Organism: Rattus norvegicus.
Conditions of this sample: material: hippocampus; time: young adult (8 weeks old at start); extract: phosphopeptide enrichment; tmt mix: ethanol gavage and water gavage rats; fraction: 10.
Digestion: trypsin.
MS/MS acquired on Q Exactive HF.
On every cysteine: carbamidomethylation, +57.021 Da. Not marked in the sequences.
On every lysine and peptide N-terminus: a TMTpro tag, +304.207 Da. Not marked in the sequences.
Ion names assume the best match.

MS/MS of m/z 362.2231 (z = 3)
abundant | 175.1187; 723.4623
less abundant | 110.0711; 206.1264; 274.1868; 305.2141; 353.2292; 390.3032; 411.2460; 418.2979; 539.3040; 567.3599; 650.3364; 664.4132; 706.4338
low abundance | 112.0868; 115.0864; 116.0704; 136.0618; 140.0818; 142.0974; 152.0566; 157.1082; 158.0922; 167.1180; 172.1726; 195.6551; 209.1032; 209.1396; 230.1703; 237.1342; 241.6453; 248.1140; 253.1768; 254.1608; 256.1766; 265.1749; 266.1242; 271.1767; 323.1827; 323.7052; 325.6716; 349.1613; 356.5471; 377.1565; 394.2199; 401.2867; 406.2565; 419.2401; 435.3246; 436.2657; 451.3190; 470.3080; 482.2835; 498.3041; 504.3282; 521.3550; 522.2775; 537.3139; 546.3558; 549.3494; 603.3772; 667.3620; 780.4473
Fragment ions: 175.1187 [y1 +R] | 274.1868 [y2 +V] | 411.2460 [y3 +H] | 206.1264 [y3²⁺] | 482.2835 [y4 +A] | 241.6453 [y4²⁺] | 539.3040 [y5 +G] | 667.3620 [y6 +Q] | 418.2979 [b1 +L] | 546.3558 [b2 +Q] | 603.3772 [b3 +G] | 157.1082 [y1-H2O] | 158.0922 [y1-NH3] | 256.1766 [y2-H2O] | 394.2199 [y3-NH3] | 522.2775 [y5-NH3] | 650.3364 [y6-NH3] | 325.6716 [y6-NH3²⁺] | 390.3032 [a1] | 356.5471 [p-NH3³⁺] | 209.1032 [internal AH] | 209.1396 [internal HV-CO] | 237.1342 [internal HV] | 266.1242 [internal GAH] | 110.0711 [immonium H] | 112.0868 [immonium R-NH3] | 305.2141 [cleaved tag]
Best candidate: LQGAHVR
Probability correct: 0.99
Elemental formula: C41[13C]7H82N14[15N]2O12; Monoisotopic mass: 1083.6474 Da; Precursor error: +0.1 ppm; Share of listed intensity explained: 53%; Bonds covered: 6 of 6; Protein match: Histidine--tRNA ligase, cytoplasmic (Hars1, Q4QQV4); Measured neutral mass: 1083.647 Da